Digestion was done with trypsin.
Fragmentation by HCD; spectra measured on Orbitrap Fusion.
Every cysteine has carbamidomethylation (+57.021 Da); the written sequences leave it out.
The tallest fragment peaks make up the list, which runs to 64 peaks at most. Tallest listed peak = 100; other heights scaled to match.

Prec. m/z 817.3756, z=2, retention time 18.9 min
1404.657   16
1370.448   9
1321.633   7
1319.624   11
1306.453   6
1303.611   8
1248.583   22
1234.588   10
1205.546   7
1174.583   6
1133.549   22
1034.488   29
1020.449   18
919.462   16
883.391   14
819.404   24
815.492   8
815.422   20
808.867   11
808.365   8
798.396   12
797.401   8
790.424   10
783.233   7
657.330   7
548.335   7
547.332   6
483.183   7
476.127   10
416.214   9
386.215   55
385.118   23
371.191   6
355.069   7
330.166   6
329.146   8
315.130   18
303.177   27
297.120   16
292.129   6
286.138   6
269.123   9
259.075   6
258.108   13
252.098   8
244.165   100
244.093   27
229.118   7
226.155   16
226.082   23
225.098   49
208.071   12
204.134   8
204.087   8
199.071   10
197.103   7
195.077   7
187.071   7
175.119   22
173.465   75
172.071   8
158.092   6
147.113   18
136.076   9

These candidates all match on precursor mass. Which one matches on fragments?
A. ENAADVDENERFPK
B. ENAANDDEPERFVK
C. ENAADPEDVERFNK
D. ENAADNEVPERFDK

Pick A, ENAADVDENERFPK.

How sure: 99%
Peak assignments: 244.165 y2 | 1034.488 y8 | 244.093 b2 | 226.082 b2-H2O | 1248.583 y10 | 1133.549 y9 | 315.130 b3 | 147.113 y1 | 226.155 y2-H2O | 297.120 b3-H2O | 919.462 y7 | 258.108 int. AAD | 1319.624 y11 | 808.867 prec-NH3 2+ | 790.424 y6 | 808.365 prec-H2O 2+ | 483.183 b5-H2O | 286.138 int. ADV | 547.332 y4